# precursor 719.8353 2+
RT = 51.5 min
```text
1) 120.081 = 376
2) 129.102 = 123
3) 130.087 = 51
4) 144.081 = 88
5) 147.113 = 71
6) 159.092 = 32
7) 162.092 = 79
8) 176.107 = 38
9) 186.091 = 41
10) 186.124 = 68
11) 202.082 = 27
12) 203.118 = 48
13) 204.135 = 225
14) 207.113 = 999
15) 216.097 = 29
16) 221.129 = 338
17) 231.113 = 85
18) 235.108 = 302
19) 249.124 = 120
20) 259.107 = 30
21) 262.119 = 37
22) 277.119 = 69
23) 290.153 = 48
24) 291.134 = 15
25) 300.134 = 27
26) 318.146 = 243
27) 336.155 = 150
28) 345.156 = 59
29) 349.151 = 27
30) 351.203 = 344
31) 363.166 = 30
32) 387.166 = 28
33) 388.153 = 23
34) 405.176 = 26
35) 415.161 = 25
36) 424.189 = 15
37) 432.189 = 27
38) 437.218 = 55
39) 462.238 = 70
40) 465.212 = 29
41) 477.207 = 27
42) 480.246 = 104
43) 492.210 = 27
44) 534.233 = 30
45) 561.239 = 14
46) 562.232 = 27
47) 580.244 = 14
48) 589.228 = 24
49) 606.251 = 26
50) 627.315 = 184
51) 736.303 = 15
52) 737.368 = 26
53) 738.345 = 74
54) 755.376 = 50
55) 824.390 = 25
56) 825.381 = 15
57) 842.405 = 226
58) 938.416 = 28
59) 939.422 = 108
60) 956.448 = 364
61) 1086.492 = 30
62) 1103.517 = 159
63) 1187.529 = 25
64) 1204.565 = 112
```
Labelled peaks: 147.113 = y1, 204.135 = y2, 351.203 = y3, 480.246 = y4, 627.315 = y5, 755.376 = y6, 842.405 = y7, 956.448 = y8, 1103.517 = y9, 1204.565 = y10, 235.108 = b2, 336.155 = b3, 129.102 = y1-18, 130.087 = y1-17, 186.124 = y2-18, 462.238 = y4-18, 737.368 = y6-18, 738.345 = y6-17, 824.390 = y7-18, 825.381 = y7-17, 939.422 = y8-17, 1086.492 = y9-17, 1187.529 = y10-17, 318.146 = b3-18, 465.212 = b4-18, 580.244 = b5-17, 207.113 = a2, 202.082 = int. NS, 216.097 = int. SQ, 221.129 = int. FT-28, 231.113 = int. FT-18, 249.124 = int. FT, 259.107 = int. FE-18, 262.119 = int. FN, 277.119 = int. FE, 345.156 = int. TFN-18, 349.151 = int. FNS, 363.166 = int. TFN, 387.166 = int. QFE-18, 405.176 = int. QFE, 424.189 = int. FEF, 477.207 = int. FNSQ, 492.210 = int. SQFE, 120.081 = imm F
Sequences that fit:
1) SFTFNSQFEFGK | 99%
Chemical formula: C68H91N15O20; Calculated mass: 1437.6565 Da; Share of listed intensity explained: 89%; Backbone bonds with an ion: 10 of 11; Protein's organism: Homo sapiens; Precursor neutral mass: 1437.656 Da

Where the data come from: The biological material was derived from Homo sapiens. Note that fragmentation was by HCD.